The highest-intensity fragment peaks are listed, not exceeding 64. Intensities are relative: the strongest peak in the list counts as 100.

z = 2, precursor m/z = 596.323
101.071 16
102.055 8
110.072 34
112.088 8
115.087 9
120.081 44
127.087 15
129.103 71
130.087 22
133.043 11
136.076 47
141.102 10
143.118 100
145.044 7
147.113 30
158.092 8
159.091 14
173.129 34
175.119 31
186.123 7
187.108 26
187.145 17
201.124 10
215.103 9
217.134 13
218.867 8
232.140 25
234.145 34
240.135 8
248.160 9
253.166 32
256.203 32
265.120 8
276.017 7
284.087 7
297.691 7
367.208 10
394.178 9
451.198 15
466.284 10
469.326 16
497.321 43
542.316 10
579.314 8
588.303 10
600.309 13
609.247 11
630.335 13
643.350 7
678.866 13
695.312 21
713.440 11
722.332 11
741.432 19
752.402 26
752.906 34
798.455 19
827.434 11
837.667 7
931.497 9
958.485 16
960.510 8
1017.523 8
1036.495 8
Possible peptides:
- [+57.0215]-LRGLPFGC[+57.0215]SK: 0.60
Measured neutral mass: 1190.631 Da
Explained peaks:
112.088: immonium R-NH3
120.081: immonium F
129.103: y1-H2O+
130.087: y1-NH3+
133.043: immonium C(cam)
143.118: a1+
147.113: y1+
234.145: y2+
297.691: b5++
367.208: b3-NH3+
394.178: y3+
451.198: y4+
469.326: a4+
497.321: b4+
695.312: y6+
741.432: b6+
798.455: b7+
958.485: b8+

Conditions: Organisms in this study: Escherichia coli and Homo sapiens. The study presents Orthogonal Organic Phase Separation (OOPS), a method that enriches RNA-binding proteins from the interface of an acid guanidinium-phenol-chloroform extraction, for proteomics. It is applied to human cell lines and E. coli, including UV-crosslinked versus non-crosslinked samples and a cell-cycle arrest model. Sample details: strain: HEK-293; material: cells; method: Q Exactive, data-dependent HCD, unlabeled. The digesting enzyme was trypsin. The data were collected using HCD fragmentation.